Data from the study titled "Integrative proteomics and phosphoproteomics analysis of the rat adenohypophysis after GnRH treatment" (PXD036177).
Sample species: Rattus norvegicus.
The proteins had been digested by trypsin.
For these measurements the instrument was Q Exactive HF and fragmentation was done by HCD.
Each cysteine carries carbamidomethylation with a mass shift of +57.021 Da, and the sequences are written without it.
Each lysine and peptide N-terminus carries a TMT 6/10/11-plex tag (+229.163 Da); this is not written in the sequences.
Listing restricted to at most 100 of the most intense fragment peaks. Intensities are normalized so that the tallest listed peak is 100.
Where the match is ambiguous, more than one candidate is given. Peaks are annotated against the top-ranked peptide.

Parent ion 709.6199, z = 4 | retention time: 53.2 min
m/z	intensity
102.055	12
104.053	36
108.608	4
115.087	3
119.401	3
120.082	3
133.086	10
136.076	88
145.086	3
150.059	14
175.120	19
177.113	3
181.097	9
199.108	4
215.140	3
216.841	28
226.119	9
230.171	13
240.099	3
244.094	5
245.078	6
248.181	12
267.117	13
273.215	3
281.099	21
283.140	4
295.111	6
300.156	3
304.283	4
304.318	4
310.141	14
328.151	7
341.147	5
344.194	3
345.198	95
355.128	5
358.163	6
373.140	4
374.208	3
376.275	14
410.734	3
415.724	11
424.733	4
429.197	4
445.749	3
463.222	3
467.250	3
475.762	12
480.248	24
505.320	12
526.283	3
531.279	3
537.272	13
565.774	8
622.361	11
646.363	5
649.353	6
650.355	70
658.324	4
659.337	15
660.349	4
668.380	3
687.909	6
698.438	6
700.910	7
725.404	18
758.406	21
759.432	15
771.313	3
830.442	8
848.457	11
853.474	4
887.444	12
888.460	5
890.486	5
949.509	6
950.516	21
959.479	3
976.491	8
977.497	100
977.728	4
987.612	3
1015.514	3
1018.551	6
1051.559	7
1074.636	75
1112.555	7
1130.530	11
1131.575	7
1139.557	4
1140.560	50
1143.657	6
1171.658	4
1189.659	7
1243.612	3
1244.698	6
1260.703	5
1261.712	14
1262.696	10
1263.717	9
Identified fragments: 376.275: y1 +K | 505.320: y2 +E | 668.380: y3 +Y | 725.404: y4 +G | 853.474: y5 +Q | 950.516: y6 +P | 475.762: y6++ | 1051.559: y7 +T | 526.283: y7++ | 531.279: b2 +WD | 659.337: b3 +Q | 758.406: b4 +V | 887.444: b5 +E | 1015.514: b6 +Q | 1130.530: b7 +D | 1243.612: b8 +L | 467.250: y6-NH3++ | 1260.703: y9-NH3 | 283.140: PQG internal | 300.156: DLA internal | 358.163: DEL internal | 429.197: LADE internal | 102.055: imm(E) | 136.076: imm(Y) | 230.171: tag ion
Peptide call: WDQVEQDLADELITPQGYEK, 99%
Modified residues: only the fixed ones; Calculated monoisotopic mass: 2834.4380 Da; Precursor error: +4.4 ppm; Matched intensity: 24%; Backbone bonds with an ion: 14 of 19; Neutral mass: 2834.450 Da; Order taken from the database: W1-D2, A9-I13